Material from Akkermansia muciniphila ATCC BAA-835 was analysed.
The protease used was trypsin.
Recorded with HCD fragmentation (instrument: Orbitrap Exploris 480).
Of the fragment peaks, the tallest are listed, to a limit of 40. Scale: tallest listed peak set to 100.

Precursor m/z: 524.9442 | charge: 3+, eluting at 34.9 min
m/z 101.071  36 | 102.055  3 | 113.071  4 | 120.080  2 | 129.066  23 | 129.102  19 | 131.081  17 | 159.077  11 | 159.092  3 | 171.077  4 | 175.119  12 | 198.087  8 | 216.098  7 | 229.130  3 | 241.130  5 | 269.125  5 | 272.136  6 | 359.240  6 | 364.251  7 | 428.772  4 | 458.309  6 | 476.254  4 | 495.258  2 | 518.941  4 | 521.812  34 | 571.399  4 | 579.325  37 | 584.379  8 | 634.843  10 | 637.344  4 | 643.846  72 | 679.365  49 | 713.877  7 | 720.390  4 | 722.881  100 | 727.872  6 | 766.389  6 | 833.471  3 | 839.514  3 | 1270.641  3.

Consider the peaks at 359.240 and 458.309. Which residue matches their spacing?
Gap of 99.069 observed, consistent with residue mass 99.068 for valine (V).

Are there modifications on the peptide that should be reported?
Negative.

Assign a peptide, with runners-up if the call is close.
GASAEDWERIVLAR
How sure: high, 99%

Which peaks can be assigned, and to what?
a2+: 101.071
immonium E: 102.055
b2+: 129.066
internal AS-CO: 131.081
internal AS: 159.077
immonium W: 159.092
y1+: 175.119
b3-H2O+: 198.087
b3+: 216.098
y2-NH3+: 229.130
b4-H2O+: 269.125
y3+: 359.240
y6++: 364.251
y7++: 428.772
y4+: 458.309
precursor-H2O+++: 518.941
y8++: 521.812
y5+: 571.399
y9++: 579.325
y10-H2O++: 634.843
y10++: 643.846
y11++: 679.365
y12-H2O++: 713.877
y12++: 722.881
y7-NH3+: 839.514